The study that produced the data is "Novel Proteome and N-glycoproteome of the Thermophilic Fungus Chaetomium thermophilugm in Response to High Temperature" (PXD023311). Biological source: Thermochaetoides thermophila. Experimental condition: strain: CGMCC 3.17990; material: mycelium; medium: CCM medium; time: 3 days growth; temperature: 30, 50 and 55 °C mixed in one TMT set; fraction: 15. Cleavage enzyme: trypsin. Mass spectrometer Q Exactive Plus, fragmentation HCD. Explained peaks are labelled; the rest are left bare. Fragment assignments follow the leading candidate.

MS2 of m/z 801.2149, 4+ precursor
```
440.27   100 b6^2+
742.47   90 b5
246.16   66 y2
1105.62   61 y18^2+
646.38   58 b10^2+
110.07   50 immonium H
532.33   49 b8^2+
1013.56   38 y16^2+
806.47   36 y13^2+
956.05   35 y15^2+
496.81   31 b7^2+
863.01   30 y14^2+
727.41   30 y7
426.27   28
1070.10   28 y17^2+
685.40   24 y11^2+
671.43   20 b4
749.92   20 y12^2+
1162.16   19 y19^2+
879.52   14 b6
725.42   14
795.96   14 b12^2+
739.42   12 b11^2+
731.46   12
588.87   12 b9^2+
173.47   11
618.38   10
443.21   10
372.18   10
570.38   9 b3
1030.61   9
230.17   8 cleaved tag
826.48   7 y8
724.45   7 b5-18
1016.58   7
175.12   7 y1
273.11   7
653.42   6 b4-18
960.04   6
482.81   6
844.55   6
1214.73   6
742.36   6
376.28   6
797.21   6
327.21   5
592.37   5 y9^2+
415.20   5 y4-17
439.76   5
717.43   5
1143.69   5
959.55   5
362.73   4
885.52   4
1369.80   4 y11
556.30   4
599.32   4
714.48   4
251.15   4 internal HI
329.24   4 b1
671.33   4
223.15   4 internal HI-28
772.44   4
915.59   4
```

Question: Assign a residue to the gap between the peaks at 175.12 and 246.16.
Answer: A residue mass of 71.04, that of alanine (A), matches the observed gap of 71.04.

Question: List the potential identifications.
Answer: (+229.16)-VLQTAHIALDWLIEGEK(+229.16)VPVVADAR
Posterior probability: 99%

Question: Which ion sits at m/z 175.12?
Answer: That peak, m/z 175.12, is y1: the last residue (R), charge 1+.

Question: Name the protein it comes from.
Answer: Phosphoglycerate mutase-like protein (CTHT_0018690, G0S2W2, Chaetomium thermophilum), residues 85 to 109.

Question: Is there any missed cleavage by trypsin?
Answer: 1, located after K17.

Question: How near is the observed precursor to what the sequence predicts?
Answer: From the calculated m/z, 801.2155, an error of -0.7 ppm follows.